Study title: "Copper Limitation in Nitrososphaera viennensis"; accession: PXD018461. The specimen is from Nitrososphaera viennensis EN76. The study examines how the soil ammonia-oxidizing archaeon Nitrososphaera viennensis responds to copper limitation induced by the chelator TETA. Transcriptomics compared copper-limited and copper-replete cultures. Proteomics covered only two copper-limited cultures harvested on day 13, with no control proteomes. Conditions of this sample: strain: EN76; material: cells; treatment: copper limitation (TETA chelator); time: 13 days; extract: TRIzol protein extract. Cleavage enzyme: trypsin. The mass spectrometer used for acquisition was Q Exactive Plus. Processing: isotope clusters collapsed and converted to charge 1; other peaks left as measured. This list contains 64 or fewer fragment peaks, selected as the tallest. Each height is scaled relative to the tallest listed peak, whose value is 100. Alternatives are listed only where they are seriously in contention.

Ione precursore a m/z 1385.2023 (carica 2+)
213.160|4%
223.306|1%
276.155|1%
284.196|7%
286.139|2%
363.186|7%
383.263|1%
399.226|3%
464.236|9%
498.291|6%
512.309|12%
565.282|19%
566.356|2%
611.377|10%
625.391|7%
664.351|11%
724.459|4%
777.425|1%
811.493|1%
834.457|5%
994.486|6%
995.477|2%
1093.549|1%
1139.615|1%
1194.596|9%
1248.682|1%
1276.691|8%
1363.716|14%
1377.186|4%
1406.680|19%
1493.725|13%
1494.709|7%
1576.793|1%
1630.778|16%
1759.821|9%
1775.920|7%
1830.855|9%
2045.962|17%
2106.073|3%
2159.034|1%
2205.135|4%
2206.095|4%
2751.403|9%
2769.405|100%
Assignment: LVAVDLISQAEHSPDTVC[Carbamidomethyl]GLVTTSEK
Estimated probability: 0.99
PTMs: carbamidomethylation on C18; Formula: C118H197N31O43S; Mass error: -0.1 ppm; Cleavages seen: 22 of 25; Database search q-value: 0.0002; Protein: Histidinol dehydrogenase (hisD, A0A060HU31); Location: 253-278; Species: Nitrososphaera viennensis; Observed mass: 2768.390 Da; Order not fixed by the main ion series: L1-V2, P14-D15, E25-K26
Fragment annotation:
- y2, 276.16
- y3, 363.19
- y4, 464.24
- y5, 565.28
- y6, 664.35
- y7, 777.43
- y8, 834.46
- y9, 994.49
- y10, 1093.55
- y11, 1194.60
- y13, 1406.68
- y14, 1493.73
- y15, 1630.78
- y16, 1759.82
- y17, 1830.86
- y19, 2045.96
- y20, 2159.03
- b2, 213.16
- b3, 284.20
- b4, 383.26
- b5, 498.29
- b6, 611.38
- b7, 724.46
- b8, 811.49
- b11, 1139.62
- b12, 1276.69
- b13, 1363.72
- b17, 1775.92
- b20, 2106.07
- b21, 2205.14
- precursor, 2769.41
- internal AVD, 286.14
- internal AVDL, 399.23